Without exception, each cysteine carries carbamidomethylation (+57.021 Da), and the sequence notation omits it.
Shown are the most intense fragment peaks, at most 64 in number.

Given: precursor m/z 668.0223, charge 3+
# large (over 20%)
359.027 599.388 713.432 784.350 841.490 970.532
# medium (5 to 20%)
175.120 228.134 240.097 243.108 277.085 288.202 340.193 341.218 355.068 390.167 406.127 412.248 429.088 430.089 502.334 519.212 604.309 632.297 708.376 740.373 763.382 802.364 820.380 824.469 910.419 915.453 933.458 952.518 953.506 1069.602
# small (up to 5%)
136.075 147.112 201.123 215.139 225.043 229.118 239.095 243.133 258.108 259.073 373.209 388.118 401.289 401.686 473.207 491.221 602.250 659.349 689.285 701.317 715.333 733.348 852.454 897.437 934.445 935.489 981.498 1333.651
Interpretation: IEM(+15.99)EITSLVEQNPTLLR
Confidence in the match: secure
PTMs: oxidation on M3 | Calculated monoisotopic mass: 2001.0452 Da | Explained intensity: 70% | Bonds covered: 15 of 16 | Observed mass: 2001.045 Da | Order not shown by the fragments: I1-E2
Interpreted peaks:
599.39 y5
970.53 y8
841.49 y7
713.43 y6
802.36 b7-H2O
1069.60 y9
519.21 b4
915.45 b8-H2O
824.47 y7-NH3
632.30 b5
953.51 y8-NH3
240.10 EQ-H2O internal
820.38 b7
277.09 EM(+15.99) internal
502.33 y4
390.17 b3
175.12 y1
933.46 b8
288.20 y2
952.52 y8-H2O
412.25 y7-H2O++
243.11 QN internal
406.13 EM(+15.99)E internal
229.12 VE internal
733.35 b6
201.12 SL internal
491.22 a4
215.14 a2
243.13 b2
401.29 y3
258.11 EQ internal
388.12 EM(+15.99)E-H2O internal
259.07 EM(+15.99)-H2O internal
715.33 b6-H2O

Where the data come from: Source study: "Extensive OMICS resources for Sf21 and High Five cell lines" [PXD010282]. The study covers Spodoptera frugiperda and Trichoplusia ni. Protease for the digest: trypsin. These are deconvoluted peaks, so an ion of higher charge, the precursor included, can appear at its 1+ m/z.